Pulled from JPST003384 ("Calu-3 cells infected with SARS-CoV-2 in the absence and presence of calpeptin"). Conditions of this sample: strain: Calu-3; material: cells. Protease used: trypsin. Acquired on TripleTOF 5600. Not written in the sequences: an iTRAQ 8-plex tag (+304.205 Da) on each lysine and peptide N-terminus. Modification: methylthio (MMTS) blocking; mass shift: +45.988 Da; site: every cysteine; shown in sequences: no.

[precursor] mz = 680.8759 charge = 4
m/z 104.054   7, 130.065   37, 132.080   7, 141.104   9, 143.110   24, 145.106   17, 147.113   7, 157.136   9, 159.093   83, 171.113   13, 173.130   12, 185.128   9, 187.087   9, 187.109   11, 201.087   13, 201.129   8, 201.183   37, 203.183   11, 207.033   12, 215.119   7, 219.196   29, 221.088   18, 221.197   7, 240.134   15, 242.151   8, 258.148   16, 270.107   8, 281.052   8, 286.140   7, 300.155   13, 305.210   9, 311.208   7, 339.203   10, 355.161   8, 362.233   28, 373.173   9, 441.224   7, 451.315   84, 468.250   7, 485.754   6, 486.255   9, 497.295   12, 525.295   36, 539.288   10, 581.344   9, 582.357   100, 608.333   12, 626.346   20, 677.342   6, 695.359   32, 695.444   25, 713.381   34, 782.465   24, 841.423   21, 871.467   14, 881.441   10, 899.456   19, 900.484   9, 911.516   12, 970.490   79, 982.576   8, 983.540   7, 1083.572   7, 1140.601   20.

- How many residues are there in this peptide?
  The peptide has 20 residues.

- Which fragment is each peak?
  * 451.32 = y1
* 582.36 = y2
* 695.44 = y3
* 782.47 = y4
* 911.52 = y5
* 362.23 = b1
* 525.30 = b2
* 626.35 = b3
* 713.38 = b4
* 899.46 = b5
* 970.49 = b6
* 1083.57 = b7
* 1140.60 = b8
* 608.33 = b3-H2O
* 695.36 = b4-H2O
* 881.44 = b5-H2O
* 497.30 = a2
* 171.11 = internal-IG
* 185.13 = internal-AI
* 187.11 = internal-SV
* 201.09 = internal-AE
* 242.15 = internal-AIG
* 286.14 = internal-VAD
* 300.16 = internal-ADL
* 373.17 = internal-SVAD
* 104.05 = immonium M
* 159.09 = immonium W
* 305.21 = whole tag

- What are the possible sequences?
    GYTSWAIGLSVADLAESIMK | high, 99%

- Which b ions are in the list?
  b1, b2, b3, b4, b5, b6, b7 and b8.

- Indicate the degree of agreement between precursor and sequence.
  The deviation from the calculated m/z of 680.8752 is +1.1 ppm.